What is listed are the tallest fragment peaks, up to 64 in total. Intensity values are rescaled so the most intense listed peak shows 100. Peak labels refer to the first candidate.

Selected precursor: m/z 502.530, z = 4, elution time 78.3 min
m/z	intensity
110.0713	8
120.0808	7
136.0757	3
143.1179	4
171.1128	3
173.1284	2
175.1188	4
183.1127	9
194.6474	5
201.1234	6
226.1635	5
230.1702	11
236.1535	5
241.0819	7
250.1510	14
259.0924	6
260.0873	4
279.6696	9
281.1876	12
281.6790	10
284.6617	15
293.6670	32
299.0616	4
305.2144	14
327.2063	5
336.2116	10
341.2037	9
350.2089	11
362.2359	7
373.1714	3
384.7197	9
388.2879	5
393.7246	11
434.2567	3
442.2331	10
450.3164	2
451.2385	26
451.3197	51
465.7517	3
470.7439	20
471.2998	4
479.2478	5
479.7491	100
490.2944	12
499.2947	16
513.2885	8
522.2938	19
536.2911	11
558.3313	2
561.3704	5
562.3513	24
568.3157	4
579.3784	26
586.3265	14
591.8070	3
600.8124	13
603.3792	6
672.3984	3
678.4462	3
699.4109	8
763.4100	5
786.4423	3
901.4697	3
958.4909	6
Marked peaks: 451.3197 is y1 +K[TMTpro] | 226.1635 is y1^2 | 579.3784 is y2 +Q | 678.4462 is y3 +V | 362.2359 is b1 +[TMTpro]-G | 499.2947 is b2 +H | 250.1510 is b2^2 | 586.3265 is b3 +S | 293.6670 is b3^2 | 699.4109 is b4 +L | 350.2089 is b4^2 | 786.4423 is b5 +S | 393.7246 is b5^2 | 901.4697 is b6 +D | 451.2385 is b6^2 | 958.4909 is b7 +G | 479.7491 is b7^2 | 536.2911 is b8^2 +L | 600.8124 is b9^2 +E | 561.3704 is y2-18 | 562.3513 is y2-17 | 281.6790 is y2-17^2 | 568.3157 is b3-18 | 284.6617 is b3-18^2 | 341.2037 is b4-18^2 | 384.7197 is b5-18^2 | 442.2331 is b6-18^2 | 470.7439 is b7-18^2 | 591.8070 is b9-18^2 | 471.2998 is a2 | 558.3313 is a3 | 143.1179 is int. GL-28 | 171.1128 is int. GL | 173.1284 is int. SL-28 | 183.1127 is int. SL-18 | 201.1234 is int. SL | 241.0819 is int. EE-18 | 259.0924 is int. EE | 260.0873 is int. SDG | 373.1714 is int. LSDG | 110.0713 is Imm-H | 305.2144 is whole tag
Possible identities:
#1 [TMTpro]-GHSLSDGLEEVQK[TMTpro], almost certain, 99%
Chemical formula: C74[13C]14H145N19[15N]4O29; Theoretical neutral mass: 2006.0930 Da; Matched intensity: 79%; Source protein: Metaxin-2 (MTX2, O75431); Protein positions: 96-108; Protein's organism: Homo sapiens; Precursor neutral mass: 2006.091 Da

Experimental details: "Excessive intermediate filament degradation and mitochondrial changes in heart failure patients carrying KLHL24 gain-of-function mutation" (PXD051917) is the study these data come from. The sample was taken from Homo sapiens. Protease: trypsin. Note that the data were acquired on Orbitrap Exploris 480 with HCD fragmentation.